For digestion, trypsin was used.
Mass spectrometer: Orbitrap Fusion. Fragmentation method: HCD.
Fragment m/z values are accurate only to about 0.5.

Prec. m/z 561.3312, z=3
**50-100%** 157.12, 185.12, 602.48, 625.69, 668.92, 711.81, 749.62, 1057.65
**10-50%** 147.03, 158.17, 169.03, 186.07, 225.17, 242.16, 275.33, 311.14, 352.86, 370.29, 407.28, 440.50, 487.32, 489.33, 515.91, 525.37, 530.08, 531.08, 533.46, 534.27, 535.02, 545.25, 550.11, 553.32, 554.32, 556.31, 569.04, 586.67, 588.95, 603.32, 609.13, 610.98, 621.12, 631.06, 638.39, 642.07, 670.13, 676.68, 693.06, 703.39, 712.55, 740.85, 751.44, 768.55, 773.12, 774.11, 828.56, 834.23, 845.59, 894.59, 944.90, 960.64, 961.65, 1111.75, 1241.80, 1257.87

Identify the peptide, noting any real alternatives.
AILKQAPDNEITIKK
ID confidence: 99%
Lower-ranked matches: none in contention

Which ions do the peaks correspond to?
ion	m/z
y1	147.03
a2	157.12
b2	185.12
y2	275.33
b7-H2O++	352.86
y3-H2O	370.29
y4	489.33
y5	602.48
y12++	693.06
y13++	749.62
b14++	768.55
y7	845.59
y8	960.64
y8 M+1	961.65
y9	1057.65

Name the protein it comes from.
Cell growth-regulating nucleolar protein (LYAR, Q9NX58), residues 317 to 331.

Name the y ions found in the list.
y1, y2, y4, y5, y7, y8, y9, y12 and y13.

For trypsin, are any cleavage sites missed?
Missed cleavages: 2; C-terminal to K4 and K14.